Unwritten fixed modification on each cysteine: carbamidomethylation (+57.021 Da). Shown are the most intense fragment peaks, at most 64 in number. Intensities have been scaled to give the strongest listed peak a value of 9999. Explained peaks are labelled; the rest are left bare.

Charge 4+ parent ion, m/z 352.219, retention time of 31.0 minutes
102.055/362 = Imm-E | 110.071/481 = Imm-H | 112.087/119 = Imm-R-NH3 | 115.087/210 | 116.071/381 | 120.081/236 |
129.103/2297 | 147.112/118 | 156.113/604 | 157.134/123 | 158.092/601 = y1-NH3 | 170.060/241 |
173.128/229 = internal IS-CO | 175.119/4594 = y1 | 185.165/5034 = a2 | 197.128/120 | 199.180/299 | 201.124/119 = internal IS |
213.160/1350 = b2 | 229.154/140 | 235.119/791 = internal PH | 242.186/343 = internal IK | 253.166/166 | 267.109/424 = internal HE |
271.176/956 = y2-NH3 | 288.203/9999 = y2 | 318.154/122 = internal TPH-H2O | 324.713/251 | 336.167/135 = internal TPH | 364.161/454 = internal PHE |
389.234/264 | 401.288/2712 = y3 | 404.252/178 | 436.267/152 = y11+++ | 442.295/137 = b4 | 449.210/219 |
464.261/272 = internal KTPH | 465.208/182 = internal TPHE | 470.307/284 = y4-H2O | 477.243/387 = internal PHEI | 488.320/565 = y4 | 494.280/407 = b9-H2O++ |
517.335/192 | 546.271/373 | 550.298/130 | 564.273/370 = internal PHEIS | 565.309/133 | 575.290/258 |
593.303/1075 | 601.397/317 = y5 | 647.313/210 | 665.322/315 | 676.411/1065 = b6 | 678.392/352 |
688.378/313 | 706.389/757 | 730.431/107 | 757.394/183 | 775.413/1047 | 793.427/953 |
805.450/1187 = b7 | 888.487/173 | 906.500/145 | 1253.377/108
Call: VIKTPHEISLIR
How sure: almost certain, 99%
Also possible: n/a
Modified residues: none; Molecular formula: C64H112N18O17; Monoisotopic mass: 1404.8453 Da; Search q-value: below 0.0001; From protein: Xaa-Pro aminopeptidase (SMACR_02260, A0A8S8ZKV1); Order not fixed by the main ion series: K3-T4, P5-H6

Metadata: Organism(s): Sordaria macrospora. The sample: strain: R19027 (wild type); genotype: wild type; genome: PRJNA391581; material: mycelium; time: 7 days; medium: BMM liquid medium; method: trypsin digestion, pH 8. The digestion used trypsin.